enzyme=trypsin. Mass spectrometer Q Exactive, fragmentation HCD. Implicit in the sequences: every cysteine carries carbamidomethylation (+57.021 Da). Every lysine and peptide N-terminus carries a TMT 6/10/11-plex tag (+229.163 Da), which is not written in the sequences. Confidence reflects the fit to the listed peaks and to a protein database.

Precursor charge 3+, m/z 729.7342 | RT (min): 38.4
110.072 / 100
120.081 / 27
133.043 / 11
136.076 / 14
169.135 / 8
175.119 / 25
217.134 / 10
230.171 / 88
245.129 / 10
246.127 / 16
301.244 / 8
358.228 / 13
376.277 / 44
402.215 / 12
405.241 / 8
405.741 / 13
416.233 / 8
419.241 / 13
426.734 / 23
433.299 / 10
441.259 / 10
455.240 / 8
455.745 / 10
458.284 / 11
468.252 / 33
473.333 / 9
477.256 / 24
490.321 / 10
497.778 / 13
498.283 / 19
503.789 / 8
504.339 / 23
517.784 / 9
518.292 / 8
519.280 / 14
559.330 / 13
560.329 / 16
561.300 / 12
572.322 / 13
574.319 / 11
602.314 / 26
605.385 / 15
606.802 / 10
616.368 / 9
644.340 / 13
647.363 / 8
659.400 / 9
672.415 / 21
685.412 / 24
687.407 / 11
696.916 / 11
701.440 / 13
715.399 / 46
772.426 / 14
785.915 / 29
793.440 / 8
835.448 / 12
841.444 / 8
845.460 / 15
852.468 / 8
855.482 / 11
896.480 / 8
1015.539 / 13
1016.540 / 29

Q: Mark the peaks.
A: 175.119 -> y1+ +R, 419.241 -> y3+ +PF, 772.426 -> y10++, 458.284 -> b2+ +VE, 644.340 -> b4+ +AD, 647.363 -> b7++ +KYE, 785.915 -> b9++ +YN, 835.448 -> b10++ +V, 402.215 -> y3-NH3+, 574.319 -> b6-NH3++, 301.244 -> a1+, 120.081 -> immonium F, 136.076 -> immonium Y, 230.171 -> tag ion

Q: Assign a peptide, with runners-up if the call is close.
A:
1) VEADKYEYNVVPFR (confidence 99%)

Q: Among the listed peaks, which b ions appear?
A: b2, b4, b7, b9 and b10.

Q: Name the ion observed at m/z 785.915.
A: m/z: 785.915 | Ion: b9++ | Description: the first 9 residues (VEADKYEYN), charge 2+

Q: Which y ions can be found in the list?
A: y1, y3 and y10.